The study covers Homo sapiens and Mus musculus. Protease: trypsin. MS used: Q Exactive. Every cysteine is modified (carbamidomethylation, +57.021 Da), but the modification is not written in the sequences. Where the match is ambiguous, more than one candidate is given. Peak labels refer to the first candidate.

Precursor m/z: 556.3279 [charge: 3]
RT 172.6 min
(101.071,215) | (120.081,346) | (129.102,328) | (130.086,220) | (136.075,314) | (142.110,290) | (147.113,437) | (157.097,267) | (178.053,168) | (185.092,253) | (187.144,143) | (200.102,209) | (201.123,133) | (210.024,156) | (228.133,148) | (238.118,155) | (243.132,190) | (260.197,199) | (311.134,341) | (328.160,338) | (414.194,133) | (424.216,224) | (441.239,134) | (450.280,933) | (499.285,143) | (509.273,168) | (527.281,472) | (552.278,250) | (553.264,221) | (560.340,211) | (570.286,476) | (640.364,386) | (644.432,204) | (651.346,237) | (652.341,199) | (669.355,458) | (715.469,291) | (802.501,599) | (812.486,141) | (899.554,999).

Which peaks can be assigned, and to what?
y1 +K 147.113, y2 +I 260.197, y3²⁺ +I 187.144, y6 +SAL 644.432, y7 +A 715.469, y8 +S 802.501, y9 +P 899.554, y9²⁺ 450.280, b2 +QA 200.102, b3 +Q 328.160, b5 +IE 570.286, b6 +V 669.355, y1-H2O 129.102, y1-NH3 130.086, b3-NH3 311.134, b4-NH3 424.216, b5-H2O 552.278, b5-NH3 553.264, b6-H2O 651.346, a1 101.071, PS-CO internal 157.097, PS internal 185.092, IE internal 243.132, PSASA internal 414.194, PSASAL internal 527.281

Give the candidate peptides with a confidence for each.
1. QAQIEVVPSASALIIK [firm, 99%]